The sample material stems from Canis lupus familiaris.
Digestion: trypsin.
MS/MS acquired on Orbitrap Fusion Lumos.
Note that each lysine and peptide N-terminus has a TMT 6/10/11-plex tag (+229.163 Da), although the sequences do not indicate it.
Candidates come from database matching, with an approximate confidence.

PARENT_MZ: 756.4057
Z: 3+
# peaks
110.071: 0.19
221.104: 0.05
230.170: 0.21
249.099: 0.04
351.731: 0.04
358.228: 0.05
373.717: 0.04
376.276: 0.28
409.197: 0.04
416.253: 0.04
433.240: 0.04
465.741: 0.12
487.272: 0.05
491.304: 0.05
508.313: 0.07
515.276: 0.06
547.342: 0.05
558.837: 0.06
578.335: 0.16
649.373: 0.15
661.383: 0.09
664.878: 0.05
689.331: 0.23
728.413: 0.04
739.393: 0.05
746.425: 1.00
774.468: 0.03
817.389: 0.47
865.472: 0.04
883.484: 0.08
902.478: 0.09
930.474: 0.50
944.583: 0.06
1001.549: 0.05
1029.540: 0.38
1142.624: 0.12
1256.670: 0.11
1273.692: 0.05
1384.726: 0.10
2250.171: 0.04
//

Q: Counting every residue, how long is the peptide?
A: The peptide has 16 residues.

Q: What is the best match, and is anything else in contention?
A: QESDQLVLNQHPASDK
How sure: 0.99

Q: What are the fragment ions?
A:
376.276 → y1 +K
491.304 → y2 +D
578.335 → y3 +S
649.373 → y4 +A
746.425 → y5 +P
373.717 → y5²⁺
883.484 → y6 +H
358.228 → b1 +Q
487.272 → b2 +E
689.331 → b4 +SD
817.389 → b5 +Q
930.474 → b6 +L
1029.540 → b7 +V
1142.624 → b8 +L
1256.670 → b9 +N
1384.726 → b10 +Q
728.413 → y5-H2O
865.472 → y6-H2O
433.240 → y6-H2O²⁺
902.478 → a6
1001.549 → a7
110.071 → Imm-H
230.170 → cleaved tag

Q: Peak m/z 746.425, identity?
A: m/z 746.425 is identified as y5, representing the last 5 residues (PASDK), charge 1+.

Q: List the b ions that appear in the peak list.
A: b1, b2, b4, b5, b6, b7, b8, b9 and b10.